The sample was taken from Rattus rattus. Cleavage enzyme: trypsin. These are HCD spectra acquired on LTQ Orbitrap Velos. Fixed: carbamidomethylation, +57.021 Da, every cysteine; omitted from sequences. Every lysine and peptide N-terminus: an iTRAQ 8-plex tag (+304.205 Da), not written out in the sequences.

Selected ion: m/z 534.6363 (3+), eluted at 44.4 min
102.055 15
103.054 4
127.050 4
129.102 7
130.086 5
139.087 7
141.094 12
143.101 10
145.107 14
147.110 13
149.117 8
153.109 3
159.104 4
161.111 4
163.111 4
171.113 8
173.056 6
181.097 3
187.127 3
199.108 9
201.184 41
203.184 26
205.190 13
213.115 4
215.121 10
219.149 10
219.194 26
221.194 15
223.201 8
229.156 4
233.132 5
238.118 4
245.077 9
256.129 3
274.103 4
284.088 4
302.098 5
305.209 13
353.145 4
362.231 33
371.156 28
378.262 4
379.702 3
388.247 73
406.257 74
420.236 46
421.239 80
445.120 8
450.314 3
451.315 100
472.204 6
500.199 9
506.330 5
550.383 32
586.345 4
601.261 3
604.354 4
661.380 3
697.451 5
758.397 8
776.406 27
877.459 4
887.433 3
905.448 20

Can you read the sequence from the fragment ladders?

The precursor sits at m/z 534.6363 with charge 3+, so the neutral mass is 1600.887 Da.

y ions read from the C-terminal end; the starting point is water plus a proton (19.018):
y1 451.315: +432.297 = K(+304.21)
y2 550.383: +99.068 = V
y3 697.451: +147.068 = F
Remaining mass between the last y ion and MH+: 904.44 = an unresolved gap

The b ions, taken from the N-terminus, build up from a proton (1.007):
b1 406.257: +405.250 = T with the terminal +304.21
b3 604.354: +198.097 = a gap that could be P + T
b4 661.380: +57.026 = G
b5 776.406: +115.026 = D
b6 905.448: +129.042 = E
Interval from the last b ion to the full peptide (MH+ less H2O): 678.44 = an unresolved gap

Result: T{198.097}GDEFVK, incomplete where a mass is shown.

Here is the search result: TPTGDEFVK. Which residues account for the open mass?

PT weighs 198.100, for the gap of 198.097.
Peptide mass: 1600.892 Da (calculated).

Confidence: 0.99
Annotated peaks:
* 102.055 = immonium E
* 238.118 = internal PTG-H2O
* 256.129 = internal PTG
* 274.103 = internal TGD
* 284.088 = internal GDE-H2O
* 302.098 = internal GDE
* 305.209 = whole tag
* 371.156 = internal PTGD
* 378.262 = a_1
* 406.257 = b_1
* 451.315 = y_1
* 500.199 = internal PTGDE
* 550.383 = y_2
* 586.345 = b_3-H2O
* 604.354 = b_3
* 661.380 = b_4
* 697.451 = y_3
* 758.397 = b_5-H2O
* 776.406 = b_5
* 877.459 = a_6
* 887.433 = b_6-H2O
* 905.448 = b_6